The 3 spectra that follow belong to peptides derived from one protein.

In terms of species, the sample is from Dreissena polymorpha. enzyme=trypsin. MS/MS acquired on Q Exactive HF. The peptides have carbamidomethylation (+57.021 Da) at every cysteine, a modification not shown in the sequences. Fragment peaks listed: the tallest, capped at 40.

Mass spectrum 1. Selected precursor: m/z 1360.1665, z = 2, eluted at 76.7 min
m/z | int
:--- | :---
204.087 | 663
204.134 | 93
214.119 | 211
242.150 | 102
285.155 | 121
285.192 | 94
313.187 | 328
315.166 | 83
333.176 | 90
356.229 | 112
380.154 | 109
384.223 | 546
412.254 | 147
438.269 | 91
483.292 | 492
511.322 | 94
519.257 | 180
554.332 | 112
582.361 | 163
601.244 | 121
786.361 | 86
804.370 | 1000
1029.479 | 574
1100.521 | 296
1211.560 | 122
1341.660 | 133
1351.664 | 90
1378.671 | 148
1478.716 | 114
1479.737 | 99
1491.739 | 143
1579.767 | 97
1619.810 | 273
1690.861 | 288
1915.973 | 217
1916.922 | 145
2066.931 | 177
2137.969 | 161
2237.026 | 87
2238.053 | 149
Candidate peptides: {"AAAVAVVAGDEWTHLQAPQPGMWEGK": "confident, 99%"}
Peaks accounted for:
- y2, 204.134
- y3, 333.176
- y4, 519.257
- y7, 804.370
- y9, 1029.479
- y10, 1100.521
- y12, 1341.660
- y13, 1478.716
- y14, 1579.767
- y18, 2066.931
- y19, 2137.969
- y20, 2237.026
- b3, 214.119
- b4, 313.187
- b5, 384.223
- b6, 483.292
- b7, 582.361
- b14, 1378.671
- b15, 1491.739
- b16, 1619.810
- b17, 1690.861
- b19, 1915.973
- y3-H2O, 315.166
- y7-H2O, 786.361
- y11-NH3, 1211.560
- a4, 285.192
- a5, 356.229
- precursor-NH3++, 1351.664
- internal-LQ, 242.150
- internal-PGMWE, 601.244

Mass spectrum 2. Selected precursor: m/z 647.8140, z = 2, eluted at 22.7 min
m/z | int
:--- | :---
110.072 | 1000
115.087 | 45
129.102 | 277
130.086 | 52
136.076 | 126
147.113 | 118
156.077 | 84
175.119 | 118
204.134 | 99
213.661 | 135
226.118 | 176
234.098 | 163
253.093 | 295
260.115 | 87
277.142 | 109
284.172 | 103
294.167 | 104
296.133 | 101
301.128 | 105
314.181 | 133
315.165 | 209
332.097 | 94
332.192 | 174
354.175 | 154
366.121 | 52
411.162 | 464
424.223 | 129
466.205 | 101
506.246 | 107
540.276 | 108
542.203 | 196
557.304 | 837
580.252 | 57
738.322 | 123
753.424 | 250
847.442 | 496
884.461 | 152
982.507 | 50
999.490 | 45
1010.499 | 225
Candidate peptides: {"GTHDMPVPQQGK": "confident, 99%"}
Peaks accounted for:
- y1, 147.113
- y2, 204.134
- y3, 332.192
- y5, 557.304
- y7, 753.424
- y8, 884.461
- y9, 999.490
- b3, 296.133
- b4, 411.162
- b5, 542.203
- b7, 738.322
- y1-H2O, 129.102
- y1-NH3, 130.086
- y3-H2O, 314.181
- y3-NH3, 315.165
- y5-NH3, 540.276
- internal-PQ, 226.118
- internal-HD, 253.093
- internal-PQQ, 354.175
- imm H, 110.072

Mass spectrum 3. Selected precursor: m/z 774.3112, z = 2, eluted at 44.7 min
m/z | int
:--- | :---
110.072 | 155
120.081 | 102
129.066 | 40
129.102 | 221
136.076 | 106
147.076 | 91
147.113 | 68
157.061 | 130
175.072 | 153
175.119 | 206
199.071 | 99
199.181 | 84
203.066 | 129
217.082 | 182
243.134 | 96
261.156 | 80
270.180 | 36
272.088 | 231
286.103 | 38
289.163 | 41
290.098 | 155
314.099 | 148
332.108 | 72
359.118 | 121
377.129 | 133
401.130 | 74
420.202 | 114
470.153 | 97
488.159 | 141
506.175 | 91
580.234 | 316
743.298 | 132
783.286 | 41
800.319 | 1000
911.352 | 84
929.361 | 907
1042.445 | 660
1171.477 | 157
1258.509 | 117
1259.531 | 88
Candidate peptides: {"SSDSELEGYCMNR": "confident, 99%"}
Peaks accounted for:
- y1, 175.119
- y2, 289.163
- y3, 420.202
- y4, 580.234
- y5, 743.298
- y6, 800.319
- y7, 929.361
- y8, 1042.445
- y9, 1171.477
- y10, 1258.509
- b2, 175.072
- b3, 290.098
- b4, 377.129
- b5, 506.175
- y6-NH3, 783.286
- y7-H2O, 911.352
- b2-H2O, 157.061
- b3-H2O, 272.088
- b4-H2O, 359.118
- b5-H2O, 488.159
- a2, 147.076
- internal-SE-H2O, 199.071
- internal-SD, 203.066
- internal-SE, 217.082
- internal-EL, 243.134
- internal-DSE-H2O, 314.099
- internal-DSE, 332.108
- imm Y, 136.076

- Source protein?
  Transglutaminase-like domain-containing protein (DPMN_165243, A0A9D4EVQ6).

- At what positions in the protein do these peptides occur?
  GTHDMPVPQQGK (568-579), SSDSELEGYCMNR (1017-1029), AAAVAVVAGDEWTHLQAPQPGMWEGK (1240-1265).

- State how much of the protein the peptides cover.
  They account for 51 of the protein's 1299 residues (4%).